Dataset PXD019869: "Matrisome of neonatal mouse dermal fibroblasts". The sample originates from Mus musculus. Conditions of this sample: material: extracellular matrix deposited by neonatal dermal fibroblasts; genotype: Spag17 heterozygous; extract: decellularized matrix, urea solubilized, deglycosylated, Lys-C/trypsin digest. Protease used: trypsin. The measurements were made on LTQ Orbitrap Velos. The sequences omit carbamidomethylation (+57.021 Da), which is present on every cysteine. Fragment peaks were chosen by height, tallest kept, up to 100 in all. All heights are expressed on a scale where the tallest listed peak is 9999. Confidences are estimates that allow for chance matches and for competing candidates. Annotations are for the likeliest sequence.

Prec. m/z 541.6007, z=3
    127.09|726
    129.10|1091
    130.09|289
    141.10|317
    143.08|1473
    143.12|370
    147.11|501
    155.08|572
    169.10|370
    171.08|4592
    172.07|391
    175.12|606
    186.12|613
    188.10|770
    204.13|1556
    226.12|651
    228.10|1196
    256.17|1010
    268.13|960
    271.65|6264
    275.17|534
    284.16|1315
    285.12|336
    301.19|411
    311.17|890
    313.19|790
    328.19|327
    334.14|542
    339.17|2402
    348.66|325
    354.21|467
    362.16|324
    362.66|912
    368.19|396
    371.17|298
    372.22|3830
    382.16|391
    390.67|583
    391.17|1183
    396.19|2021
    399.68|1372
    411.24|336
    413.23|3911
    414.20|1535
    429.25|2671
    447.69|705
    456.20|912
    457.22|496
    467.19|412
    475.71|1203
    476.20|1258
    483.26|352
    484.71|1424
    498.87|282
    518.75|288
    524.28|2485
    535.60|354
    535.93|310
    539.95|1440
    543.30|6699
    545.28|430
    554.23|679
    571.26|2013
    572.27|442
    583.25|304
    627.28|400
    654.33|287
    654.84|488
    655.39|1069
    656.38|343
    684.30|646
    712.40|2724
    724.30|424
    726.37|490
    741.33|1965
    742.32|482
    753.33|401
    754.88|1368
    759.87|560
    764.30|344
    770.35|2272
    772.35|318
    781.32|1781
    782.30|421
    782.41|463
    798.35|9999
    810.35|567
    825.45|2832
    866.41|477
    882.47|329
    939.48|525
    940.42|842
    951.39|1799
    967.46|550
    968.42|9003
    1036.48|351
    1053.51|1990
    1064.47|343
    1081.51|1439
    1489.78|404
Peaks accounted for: [(798.35, "b9"), (968.42, "b11"), (271.65, "y6²⁺"), (171.08, "int(GP(ox))"), (413.23, "y9²⁺"), (372.22, "y4"), (825.45, "y9"), (712.40, "y8"), (429.25, "y5"), (339.17, "int(P(ox)GPA)"), (770.35, "a9"), (396.19, "int(P(ox)GPAG)"), (571.26, "b6"), (1053.51, "a12"), (741.33, "b8"), (951.39, "b11-NH3"), (781.32, "b9-NH3"), (204.13, "y2"), (143.08, "int(GP(ox)-CO)"), (1081.51, "b12"), (484.71, "b11²⁺"), (399.68, "b9²⁺"), (754.88, "y17²⁺"), (284.16, "int(P(ox)GL)"), (476.20, "b11-NH3²⁺"), (475.71, "b11-H2O²⁺"), (228.10, "int(GGP(ox))"), (391.17, "b9-NH3²⁺"), (129.10, "y1-H2O"), (268.13, "int(P(ox)GP)"), (362.66, "b8-NH3²⁺"), (456.20, "b10²⁺"), (127.09, "int(GP-CO)"), (447.69, "b10-NH3²⁺"), (554.23, "b6-NH3"), (226.12, "int(GPA)"), (684.30, "b7"), (186.12, "y2-H2O"), (390.67, "b9-H2O²⁺"), (155.08, "int(GP)"), (334.14, "b7-NH3²⁺"), (275.17, "y3"), (939.48, "y11"), (147.11, "y1"), (457.22, "b4"), (726.37, "y16²⁺"), (354.21, "y4-H2O"), (724.30, "b8-NH3"), (172.07, "b2"), (169.10, "int(PA)"), (535.60, "parent-H2O³⁺"), (1064.47, "b12-NH3"), (285.12, "int(GGP(ox)G)"), (882.47, "y10"), (328.19, "y7²⁺"), (362.16, "b8-H2O²⁺"), (141.10, "int(PA-CO)"), (535.93, "parent-NH3³⁺"), (371.17, "b8²⁺"), (130.09, "y1-NH3")]
Rank 1: NGERGGP(ox)GGP(ox)GLP(ox)GPAGK
Estimated probability: 0.90
Modified residues: oxidation on P7, oxidation on P10 and oxidation on P13
Precursor error: -0.4 ppm
Backbone bonds with an ion: 15 of 17
Species: Mus musculus
Measured neutral mass: 1621.780 Da
Order not fixed by the main ion series: E3-R4